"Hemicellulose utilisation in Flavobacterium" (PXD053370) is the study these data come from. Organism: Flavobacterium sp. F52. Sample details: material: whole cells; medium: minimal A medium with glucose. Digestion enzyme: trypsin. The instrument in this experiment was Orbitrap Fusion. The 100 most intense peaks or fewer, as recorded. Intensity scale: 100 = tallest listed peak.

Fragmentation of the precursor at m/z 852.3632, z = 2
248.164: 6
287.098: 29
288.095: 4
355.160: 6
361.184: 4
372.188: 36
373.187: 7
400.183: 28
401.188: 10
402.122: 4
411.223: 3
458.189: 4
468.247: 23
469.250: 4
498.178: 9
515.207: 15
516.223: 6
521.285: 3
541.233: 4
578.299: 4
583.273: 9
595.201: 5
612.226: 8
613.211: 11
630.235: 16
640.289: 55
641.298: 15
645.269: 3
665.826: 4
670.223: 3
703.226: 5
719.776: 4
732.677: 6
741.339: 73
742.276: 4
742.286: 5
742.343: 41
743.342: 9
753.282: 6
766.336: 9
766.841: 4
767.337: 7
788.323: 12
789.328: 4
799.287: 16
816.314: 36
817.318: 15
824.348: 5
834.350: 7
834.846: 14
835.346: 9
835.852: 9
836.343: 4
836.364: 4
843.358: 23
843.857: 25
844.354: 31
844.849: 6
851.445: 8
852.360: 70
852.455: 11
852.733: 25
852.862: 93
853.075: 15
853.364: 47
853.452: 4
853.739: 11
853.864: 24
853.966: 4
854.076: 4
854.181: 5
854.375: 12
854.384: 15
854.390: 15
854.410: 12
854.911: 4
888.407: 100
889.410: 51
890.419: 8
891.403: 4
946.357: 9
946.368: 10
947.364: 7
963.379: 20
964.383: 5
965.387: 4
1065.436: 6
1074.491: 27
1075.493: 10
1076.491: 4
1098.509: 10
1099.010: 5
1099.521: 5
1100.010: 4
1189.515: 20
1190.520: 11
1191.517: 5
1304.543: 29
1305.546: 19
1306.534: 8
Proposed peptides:
  GDNIDDWFTGDGYTK | firm, 99%
Modified residues: none
Matched intensity: 77%
Neutral mass: 1702.712 Da
Stretches of unproven order: G1-D2, T14-K15
Fragment ions:
y2 248.164
b3 287.098
a4 372.188
b4 400.183
b4 isotope 401.188
y3 411.223
int. DNID 458.189
y4 468.247
y4 isotope 469.250
b5-NH3 498.178
b5 515.207
y5 583.273
b6-H2O 612.226
b6-NH3 613.211
b6 630.235
y6 640.289
y6 isotope 641.298
y7 741.339
y7 isotope 742.343
y7 2nd isotope 743.342
y13++ 766.336
y13++ isotope 766.841
y13++ 2nd isotope 767.337
a7 788.323
a7 isotope 789.328
b7-NH3 799.287
b7 816.314
b7 isotope 817.318
prec-H2O++ 843.358
prec-H2O++ isotope 843.857
prec-H2O++ 2nd isotope 844.354
prec-H2O++ 3rd isotope 844.849
prec++ 852.360
prec++ isotope 852.862
prec++ 2nd isotope 853.364
prec++ 3rd isotope 853.864
y8 888.407
y8 isotope 889.410
y8 2nd isotope 890.419
b8-NH3 946.357
b8-NH3 isotope 947.364
b8 963.379
b8 isotope 964.383
b8 2nd isotope 965.387
y9 1074.491
y9 isotope 1075.493
y9 2nd isotope 1076.491
y10 1189.515
y10 isotope 1190.520
y10 2nd isotope 1191.517
y11 1304.543
y11 isotope 1305.546